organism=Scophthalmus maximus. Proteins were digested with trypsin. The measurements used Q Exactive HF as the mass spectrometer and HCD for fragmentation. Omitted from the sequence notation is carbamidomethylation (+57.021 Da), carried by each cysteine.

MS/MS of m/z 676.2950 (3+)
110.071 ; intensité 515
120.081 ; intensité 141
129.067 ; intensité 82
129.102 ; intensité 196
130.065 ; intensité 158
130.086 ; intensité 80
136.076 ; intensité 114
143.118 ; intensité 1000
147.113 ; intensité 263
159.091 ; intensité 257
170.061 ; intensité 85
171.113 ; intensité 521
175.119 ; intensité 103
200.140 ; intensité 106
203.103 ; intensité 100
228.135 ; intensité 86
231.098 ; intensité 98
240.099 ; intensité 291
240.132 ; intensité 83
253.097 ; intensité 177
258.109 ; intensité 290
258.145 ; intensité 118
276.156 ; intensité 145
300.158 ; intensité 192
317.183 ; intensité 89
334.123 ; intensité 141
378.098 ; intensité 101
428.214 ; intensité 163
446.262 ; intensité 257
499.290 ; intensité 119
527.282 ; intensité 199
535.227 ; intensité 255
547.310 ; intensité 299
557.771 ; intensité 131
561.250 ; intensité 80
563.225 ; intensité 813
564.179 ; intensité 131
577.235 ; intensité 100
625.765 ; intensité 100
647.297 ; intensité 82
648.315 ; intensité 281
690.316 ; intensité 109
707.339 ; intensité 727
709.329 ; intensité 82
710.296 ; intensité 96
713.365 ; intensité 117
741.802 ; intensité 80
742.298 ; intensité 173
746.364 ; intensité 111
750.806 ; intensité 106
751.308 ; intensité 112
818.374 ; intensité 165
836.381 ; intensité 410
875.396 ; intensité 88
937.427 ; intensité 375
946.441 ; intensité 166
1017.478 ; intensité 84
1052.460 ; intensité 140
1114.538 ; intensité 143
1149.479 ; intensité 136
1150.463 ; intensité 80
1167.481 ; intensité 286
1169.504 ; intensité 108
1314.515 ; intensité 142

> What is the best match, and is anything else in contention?
GLEQVWM(ox)DDTECTGLEK (99%)

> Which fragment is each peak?
y1-H2O at 129.102 | y1-NH3 at 130.086 | a2 at 143.118 | y1 at 147.113 | Imm-W at 159.091 | b2 at 171.113 | QV-CO internal at 200.140 | TE-CO internal at 203.103 | QV internal at 228.135 | TE internal at 231.098 | EQ-H2O internal at 240.099 | EQ internal at 258.109 | y2-H2O at 258.145 | y2 at 276.156 | b3 at 300.158 | WM(ox) internal at 334.123 | M(ox)DD internal at 378.098 | b4 at 428.214 | y4 at 446.262 | a5 at 499.290 | b5 at 527.282 | y5 at 547.310 | QVWM(ox) internal at 561.250 | WM(ox)DD internal at 564.179 | y6-NH3 at 690.316 | y6 at 707.339 | b6 at 713.365 | y12-H2O²⁺ at 741.802 | y12-NH3²⁺ at 742.298 | y12²⁺ at 750.806 | y12²⁺+i at 751.308 | y7-H2O at 818.374 | y7 at 836.381 | y8 at 937.427 | y9 at 1052.460 | y10-H2O at 1149.479 | y10-NH3 at 1150.463 | y10 at 1167.481 | y11 at 1314.515

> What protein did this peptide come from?
Soluble scavenger receptor cysteine-rich domain-containing protein SSC5D (SMAX5B_008157, A0A2U9CTD0), residues 517 to 533 (not unique: other genes encoding it, 2).